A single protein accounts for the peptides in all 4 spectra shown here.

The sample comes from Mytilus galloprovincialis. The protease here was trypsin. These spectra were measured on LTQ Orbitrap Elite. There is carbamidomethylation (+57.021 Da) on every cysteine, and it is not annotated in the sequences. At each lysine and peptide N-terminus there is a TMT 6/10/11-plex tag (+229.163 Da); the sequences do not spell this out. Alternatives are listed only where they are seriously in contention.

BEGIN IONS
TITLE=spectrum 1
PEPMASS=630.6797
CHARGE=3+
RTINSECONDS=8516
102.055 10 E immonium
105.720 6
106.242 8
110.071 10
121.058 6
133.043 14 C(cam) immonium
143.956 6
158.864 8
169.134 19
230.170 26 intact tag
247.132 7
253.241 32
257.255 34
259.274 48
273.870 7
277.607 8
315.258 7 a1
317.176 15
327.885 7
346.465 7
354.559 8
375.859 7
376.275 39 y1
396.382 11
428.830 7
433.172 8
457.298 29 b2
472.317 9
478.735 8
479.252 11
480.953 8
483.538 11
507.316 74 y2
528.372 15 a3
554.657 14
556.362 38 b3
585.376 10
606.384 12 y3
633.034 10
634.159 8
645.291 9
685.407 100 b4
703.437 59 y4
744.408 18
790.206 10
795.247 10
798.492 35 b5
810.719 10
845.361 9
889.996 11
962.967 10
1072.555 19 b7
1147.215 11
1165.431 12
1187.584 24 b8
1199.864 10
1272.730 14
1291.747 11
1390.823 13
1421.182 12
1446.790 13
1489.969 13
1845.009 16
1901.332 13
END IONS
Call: INVELCNDPVMK, probability 99%

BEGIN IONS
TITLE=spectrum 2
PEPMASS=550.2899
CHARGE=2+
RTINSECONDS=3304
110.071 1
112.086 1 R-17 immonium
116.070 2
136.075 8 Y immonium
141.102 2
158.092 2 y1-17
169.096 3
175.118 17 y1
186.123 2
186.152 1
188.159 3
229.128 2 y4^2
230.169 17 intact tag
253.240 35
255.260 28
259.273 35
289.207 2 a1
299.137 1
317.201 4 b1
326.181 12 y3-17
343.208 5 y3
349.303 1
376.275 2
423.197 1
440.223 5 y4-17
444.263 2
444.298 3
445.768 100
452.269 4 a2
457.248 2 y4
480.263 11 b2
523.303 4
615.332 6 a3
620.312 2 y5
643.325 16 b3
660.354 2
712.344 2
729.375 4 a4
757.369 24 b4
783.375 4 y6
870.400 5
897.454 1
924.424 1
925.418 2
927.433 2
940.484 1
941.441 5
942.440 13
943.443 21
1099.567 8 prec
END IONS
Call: SYYNPAR, probability 99%

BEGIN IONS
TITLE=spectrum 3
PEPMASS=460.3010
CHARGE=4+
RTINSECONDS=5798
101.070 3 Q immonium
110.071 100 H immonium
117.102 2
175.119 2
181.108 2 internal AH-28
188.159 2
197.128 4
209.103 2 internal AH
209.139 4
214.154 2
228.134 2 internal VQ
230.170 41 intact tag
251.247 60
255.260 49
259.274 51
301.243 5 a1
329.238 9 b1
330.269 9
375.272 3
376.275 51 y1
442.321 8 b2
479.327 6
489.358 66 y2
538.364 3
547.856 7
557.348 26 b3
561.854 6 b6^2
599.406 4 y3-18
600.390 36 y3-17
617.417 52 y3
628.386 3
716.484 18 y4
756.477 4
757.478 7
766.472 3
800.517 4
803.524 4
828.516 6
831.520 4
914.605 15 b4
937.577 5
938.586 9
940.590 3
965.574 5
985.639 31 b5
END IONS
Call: VLDKAHVQLK, probability 99%

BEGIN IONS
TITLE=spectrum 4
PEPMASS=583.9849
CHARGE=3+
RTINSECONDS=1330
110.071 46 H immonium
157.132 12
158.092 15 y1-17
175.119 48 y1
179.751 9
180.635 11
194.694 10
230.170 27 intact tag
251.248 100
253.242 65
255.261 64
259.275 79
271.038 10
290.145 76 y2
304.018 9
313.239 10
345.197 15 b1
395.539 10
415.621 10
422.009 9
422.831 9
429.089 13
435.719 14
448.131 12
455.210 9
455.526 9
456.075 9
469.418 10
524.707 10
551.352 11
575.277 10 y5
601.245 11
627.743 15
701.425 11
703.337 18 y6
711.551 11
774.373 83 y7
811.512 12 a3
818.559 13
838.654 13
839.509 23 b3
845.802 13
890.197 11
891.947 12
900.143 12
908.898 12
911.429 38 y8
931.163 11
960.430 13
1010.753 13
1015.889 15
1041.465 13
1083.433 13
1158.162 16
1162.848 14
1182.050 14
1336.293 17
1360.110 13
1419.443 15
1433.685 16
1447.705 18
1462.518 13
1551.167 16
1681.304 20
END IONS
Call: DKHHAQGLDDR, probability 99%

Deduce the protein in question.
Tektin (MGAL_10B037938, A0A8B6HQ37).

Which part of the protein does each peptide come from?
SYYNPAR (75-81), VLDKAHVQLK (230-239), DKHHAQGLDDR (254-264), INVELCNDPVMK (401-412).

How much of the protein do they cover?
8% of the protein: 40 of 489 residues.